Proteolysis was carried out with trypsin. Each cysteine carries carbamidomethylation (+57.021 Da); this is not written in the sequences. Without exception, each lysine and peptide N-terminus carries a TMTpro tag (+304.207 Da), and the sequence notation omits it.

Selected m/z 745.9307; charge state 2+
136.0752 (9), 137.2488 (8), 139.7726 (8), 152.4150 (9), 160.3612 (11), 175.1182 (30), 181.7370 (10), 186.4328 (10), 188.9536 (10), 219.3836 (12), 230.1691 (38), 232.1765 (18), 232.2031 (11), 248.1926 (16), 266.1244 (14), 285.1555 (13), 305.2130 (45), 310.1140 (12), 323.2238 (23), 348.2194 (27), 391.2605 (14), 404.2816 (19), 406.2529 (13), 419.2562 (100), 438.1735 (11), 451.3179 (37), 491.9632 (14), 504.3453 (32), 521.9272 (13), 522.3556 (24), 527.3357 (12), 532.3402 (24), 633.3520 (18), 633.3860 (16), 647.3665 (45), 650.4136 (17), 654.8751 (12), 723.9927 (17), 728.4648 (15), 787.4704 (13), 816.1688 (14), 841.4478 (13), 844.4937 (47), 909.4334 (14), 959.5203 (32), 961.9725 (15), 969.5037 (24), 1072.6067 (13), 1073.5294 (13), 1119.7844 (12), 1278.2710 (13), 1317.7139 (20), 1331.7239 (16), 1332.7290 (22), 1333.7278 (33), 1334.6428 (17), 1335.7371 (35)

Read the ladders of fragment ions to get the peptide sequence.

Precursor: m/z 745.9307; charge: 2+; neutral mass: 1489.847 Da.

y-ion series, C-terminus onward, starting at 19.018 (water plus a proton):
y1 451.3179: +432.3001 = K(+304.21)
y2 522.3556: +71.0377 = A
y3 650.4136: +128.0580 = Q
y4 787.4704: +137.0568 = H
y5 844.4937: +57.0233 = G
y6 959.5203: +115.0266 = a gap consistent with D
y7 1072.6067: +113.0864 = L/I
Beyond the last y ion, up to the whole peptide (MH+): 418.25 = N with the terminal +304.21

b ions read from the N-terminal end; the starting point is a proton (1.007):
b1 419.2562: +418.2489 = N with the terminal +304.21
b2 532.3402: +113.0840 = L/I
b3 647.3665: +115.0263 = a gap consistent with D
b5 841.4478: +194.0813 = a gap that fits G + H (order open)
b6 969.5037: +128.0559 = Q
Last b -> MH+ - H2O (whole peptide): 503.34 = a gap that fits A + K(+304.21) (order open)

From these steps alone: NL[115.0263]GHQAK. L stands for leucine or isoleucine, which have the same mass.

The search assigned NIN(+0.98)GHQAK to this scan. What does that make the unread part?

N(+0.98) weighs 115.027, for the gap of 115.0263.
The whole peptide comes to 1489.850 Da, against 1489.847 measured.

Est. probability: 99%
Peak labels:
b1: 419.2562
y5: 844.4937
b3: 647.3665
intact tag: 305.2130
y1: 451.3179
y6: 959.5203
a2: 504.3453
b2: 532.3402
b6: 969.5037
y2: 522.3556
y3: 650.4136
y3-17: 633.3860
a1: 391.2605
y4: 787.4704
b5: 841.4478
y7: 1072.6067
internal N(+0.98)GH: 310.1140
internal N(+0.98)GHQ: 438.1735